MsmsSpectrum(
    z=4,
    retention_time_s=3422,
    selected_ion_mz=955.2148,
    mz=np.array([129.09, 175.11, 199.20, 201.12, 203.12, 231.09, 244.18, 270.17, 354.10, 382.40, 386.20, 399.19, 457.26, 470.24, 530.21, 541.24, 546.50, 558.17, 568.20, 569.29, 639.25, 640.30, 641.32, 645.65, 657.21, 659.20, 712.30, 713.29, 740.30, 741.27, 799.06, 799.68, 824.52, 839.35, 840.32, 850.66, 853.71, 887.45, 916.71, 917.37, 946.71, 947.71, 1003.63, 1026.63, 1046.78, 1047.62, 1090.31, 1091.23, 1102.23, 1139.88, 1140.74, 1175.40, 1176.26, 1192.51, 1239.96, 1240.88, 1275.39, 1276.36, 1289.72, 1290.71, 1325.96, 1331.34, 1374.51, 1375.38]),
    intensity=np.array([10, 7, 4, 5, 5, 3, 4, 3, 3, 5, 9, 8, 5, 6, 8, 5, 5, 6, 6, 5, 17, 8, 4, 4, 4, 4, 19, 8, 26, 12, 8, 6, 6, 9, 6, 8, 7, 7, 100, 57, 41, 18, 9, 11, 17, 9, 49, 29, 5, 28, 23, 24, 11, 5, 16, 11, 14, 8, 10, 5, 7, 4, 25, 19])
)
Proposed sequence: [-17.0265]-QAPCGQACVTEPTAEAVSSIGENSSKPTPVMPIHNKR
Probability correct: 99%
PTMs: cyclisation to pyroglutamate on the N-terminus
Elemental formula: C160H261N47O55S3
Calculated monoisotopic mass: 3816.8233 Da
Intensity explained: 50%
Precursor neutral mass: 3816.830 Da
Order not fixed by the main ion series: Q1-Q6, V9-E11, S19-I20, G21-E22, N23-K26, P27-T28, P29-K36
Labelled peaks:
m/z 175.11: y1
m/z 399.19: y3-H2O
m/z 546.50: y9²⁺
m/z 568.20: b6
m/z 639.25: b7
m/z 640.30: b7 iso1
m/z 645.65: y11²⁺
m/z 850.66: y24³⁺
m/z 853.71: y15²⁺
m/z 916.71: y26³⁺
m/z 946.71: y17²⁺
m/z 1026.63: y29³⁺
m/z 1046.78: y19²⁺
m/z 1090.31: y20²⁺
m/z 1139.88: y21²⁺
m/z 1175.40: y22²⁺
m/z 1239.96: y23²⁺
m/z 1275.39: y24²⁺
m/z 1289.72: y11
m/z 1290.71: y11 iso1
m/z 1325.96: y25²⁺
m/z 1374.51: y26²⁺

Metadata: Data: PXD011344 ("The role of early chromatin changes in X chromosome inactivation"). The sample derives from Mus musculus. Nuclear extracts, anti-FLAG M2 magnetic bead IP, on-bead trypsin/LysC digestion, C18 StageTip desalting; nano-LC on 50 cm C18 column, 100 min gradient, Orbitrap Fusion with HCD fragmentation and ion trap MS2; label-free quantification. The proteins had been digested by trypsin. The measurements used Orbitrap Fusion as the mass spectrometer and HCD for fragmentation. The fragment scans are low resolution (about ±0.5 m/z).